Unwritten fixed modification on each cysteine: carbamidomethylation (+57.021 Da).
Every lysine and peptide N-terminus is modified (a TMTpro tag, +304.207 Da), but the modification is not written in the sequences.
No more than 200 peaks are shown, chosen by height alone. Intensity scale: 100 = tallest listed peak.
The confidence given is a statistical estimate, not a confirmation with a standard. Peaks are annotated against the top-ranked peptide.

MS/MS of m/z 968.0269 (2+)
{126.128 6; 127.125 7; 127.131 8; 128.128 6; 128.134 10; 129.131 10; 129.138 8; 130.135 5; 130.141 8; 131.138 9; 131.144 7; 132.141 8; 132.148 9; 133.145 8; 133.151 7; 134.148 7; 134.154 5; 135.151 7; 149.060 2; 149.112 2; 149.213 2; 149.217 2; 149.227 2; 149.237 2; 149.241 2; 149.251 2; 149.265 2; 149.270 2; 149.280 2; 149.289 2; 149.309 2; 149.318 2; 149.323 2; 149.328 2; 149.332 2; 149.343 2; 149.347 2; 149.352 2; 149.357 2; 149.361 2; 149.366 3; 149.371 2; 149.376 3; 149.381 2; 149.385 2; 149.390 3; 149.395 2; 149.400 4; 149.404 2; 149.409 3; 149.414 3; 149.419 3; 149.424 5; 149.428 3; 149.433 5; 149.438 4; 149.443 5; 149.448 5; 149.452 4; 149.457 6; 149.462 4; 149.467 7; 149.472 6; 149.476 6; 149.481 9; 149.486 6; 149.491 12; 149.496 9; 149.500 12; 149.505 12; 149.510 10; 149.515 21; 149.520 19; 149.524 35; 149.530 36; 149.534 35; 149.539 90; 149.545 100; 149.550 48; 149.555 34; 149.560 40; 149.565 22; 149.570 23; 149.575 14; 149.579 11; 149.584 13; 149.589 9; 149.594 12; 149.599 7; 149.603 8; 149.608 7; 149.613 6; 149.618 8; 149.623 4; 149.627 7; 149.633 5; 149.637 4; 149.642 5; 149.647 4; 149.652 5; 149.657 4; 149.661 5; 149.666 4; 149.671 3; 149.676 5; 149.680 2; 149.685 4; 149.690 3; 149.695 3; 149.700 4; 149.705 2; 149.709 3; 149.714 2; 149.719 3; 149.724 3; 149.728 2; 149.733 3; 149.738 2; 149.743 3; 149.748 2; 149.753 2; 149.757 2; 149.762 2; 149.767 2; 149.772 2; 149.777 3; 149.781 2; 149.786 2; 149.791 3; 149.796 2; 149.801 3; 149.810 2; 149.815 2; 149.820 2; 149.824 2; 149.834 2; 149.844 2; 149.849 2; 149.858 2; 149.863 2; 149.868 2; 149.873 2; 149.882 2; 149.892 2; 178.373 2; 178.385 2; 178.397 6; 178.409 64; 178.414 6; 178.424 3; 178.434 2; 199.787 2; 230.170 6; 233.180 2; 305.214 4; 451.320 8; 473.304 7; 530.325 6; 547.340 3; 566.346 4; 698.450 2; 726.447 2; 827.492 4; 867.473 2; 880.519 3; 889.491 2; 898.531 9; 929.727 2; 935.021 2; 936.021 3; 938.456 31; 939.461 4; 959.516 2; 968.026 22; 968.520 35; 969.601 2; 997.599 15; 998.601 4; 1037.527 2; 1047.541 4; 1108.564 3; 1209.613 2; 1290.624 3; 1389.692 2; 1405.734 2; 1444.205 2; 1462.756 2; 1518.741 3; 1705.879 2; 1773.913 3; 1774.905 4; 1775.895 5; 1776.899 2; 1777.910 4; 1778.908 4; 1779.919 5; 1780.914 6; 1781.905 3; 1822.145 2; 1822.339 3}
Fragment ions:
451.32: y1+
566.35: y2+
938.46: y5+
1037.53: y6+
1108.56: y7+
1209.61: y8+
1405.73: y10+
1462.76: y11+
473.30: b2+
530.33: b3+
726.45: b5+
827.49: b6+
898.53: b7+
997.60: b8+
880.52: b7-H2O+
698.45: a5+
969.60: a8+
959.52: prec-NH3++
968.03: prec++
305.21: cleaved tag
126.13: reporter
127.13: reporter
127.13: reporter
128.13: reporter
128.13: reporter
129.13: reporter
129.14: reporter
130.14: reporter
130.14: reporter
131.14: reporter
131.14: reporter
132.14: reporter
132.15: reporter
133.15: reporter
133.15: reporter
134.15: reporter
134.15: reporter
135.15: reporter
939.46: y5+ isotope
968.52: prec++ isotope
998.60: b8+ isotope
Ranking:
* PAGPVTAVPCDDK | tentative, 55%
Measured neutral mass: 1934.039 Da

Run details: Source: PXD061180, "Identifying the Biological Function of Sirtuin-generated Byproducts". Sample: Homo sapiens. Peptides were generated by digestion with trypsin. Instrument: Orbitrap Fusion Lumos; fragmentation: HCD.